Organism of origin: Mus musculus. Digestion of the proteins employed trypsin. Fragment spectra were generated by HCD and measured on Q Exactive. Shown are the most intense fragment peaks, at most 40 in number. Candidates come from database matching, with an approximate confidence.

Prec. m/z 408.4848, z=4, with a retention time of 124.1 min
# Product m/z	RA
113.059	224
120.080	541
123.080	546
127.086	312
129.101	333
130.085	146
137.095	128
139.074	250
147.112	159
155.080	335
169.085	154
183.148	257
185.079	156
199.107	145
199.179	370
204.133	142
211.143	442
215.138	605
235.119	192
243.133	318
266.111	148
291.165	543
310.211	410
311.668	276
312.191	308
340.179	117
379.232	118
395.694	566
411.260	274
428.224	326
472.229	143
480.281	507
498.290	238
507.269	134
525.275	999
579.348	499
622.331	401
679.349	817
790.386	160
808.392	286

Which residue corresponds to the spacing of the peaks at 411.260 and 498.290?
Gap: 87.030 | Match: serine (S) | Residue mass: 87.032

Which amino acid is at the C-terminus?
Lysine (K).

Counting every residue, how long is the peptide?
Number of residues: 16.

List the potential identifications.
- TPLVSVLLEGPPHSGK (0.99)

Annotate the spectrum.
147.112 y1+; 204.133 y2+; 291.165 y3+; 428.224 y4+; 525.275 y5+; 622.331 y6+; 311.668 y6++; 679.349 y7+; 340.179 y7++; 808.392 y8+; 199.107 b2+; 312.191 b3+; 411.260 b4+; 498.290 b5+; 129.101 y1-H2O+; 130.085 y1-NH3+; 507.269 y5-H2O+; 790.386 y8-H2O+; 395.694 y8-H2O++; 480.281 b5-H2O+; 579.348 b6-H2O+; 127.086 internal GP-CO; 155.080 internal GP; 183.148 internal PL-CO; 211.143 internal PL; 215.138 internal LE-CO; 235.119 internal PH; 243.133 internal LE; 310.211 internal PLV